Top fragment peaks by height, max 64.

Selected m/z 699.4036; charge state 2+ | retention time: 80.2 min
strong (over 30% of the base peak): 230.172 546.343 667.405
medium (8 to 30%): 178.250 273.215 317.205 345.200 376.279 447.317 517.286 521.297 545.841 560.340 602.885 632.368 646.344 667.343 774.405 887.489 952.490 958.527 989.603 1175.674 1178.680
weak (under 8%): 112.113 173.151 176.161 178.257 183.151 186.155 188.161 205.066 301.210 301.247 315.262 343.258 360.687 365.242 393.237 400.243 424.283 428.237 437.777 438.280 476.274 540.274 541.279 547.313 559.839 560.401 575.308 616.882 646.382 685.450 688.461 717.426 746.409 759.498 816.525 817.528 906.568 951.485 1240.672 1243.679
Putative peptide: [TMT6plex]-DM[Oxidation]FAQLAK[TMT6plex] (confidence 90%)
Modifications: a TMT 6/10/11-plex tag on the N-terminus, oxidation on M2 and a TMT 6/10/11-plex tag on K8
Formula: C57[13C]8H106N12[15N]2O17S
Calculated mass: 1396.7790 Da
Bonds covered: 7 of 7
Protein: Transcriptional regulator, AbrB family (Dhaf_1655, B8FPH6)
Taxon: Desulfitobacterium hafniense
Order not fixed by the main ion series: none
Annotated peaks: y1 = 376.279 | y2 = 447.317 | y3 = 560.401 | y4 = 688.461 | y5 = 759.498 | y6 = 906.568 | b1 = 345.200 | b6 = 951.485 | y7-CH4SO = 989.603 | b2-CH4SO = 428.237 | b3-CH4SO = 575.308 | b4-CH4SO = 646.344 | b5-CH4SO = 774.405 | b6-CH4SO = 887.489 | b7-CH4SO = 958.527 | a1 = 317.205 | precursor-CH4SO(2+) = 667.405 | intact tag = 230.172

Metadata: Source organism: Desulfitobacterium hafniense DCB-2. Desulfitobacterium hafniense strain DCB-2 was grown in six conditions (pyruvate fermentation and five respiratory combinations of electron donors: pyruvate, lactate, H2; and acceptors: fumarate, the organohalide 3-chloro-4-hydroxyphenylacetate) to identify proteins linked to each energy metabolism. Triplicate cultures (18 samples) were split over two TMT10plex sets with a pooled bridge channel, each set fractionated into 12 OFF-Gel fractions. Recorded for this sample: strain: DCB-2; material: cells; extract: OFF-Gel peptide fraction; fraction: 06. Protease: trypsin. Spectra were acquired by HCD fragmentation; the instrument was Orbitrap Fusion Lumos.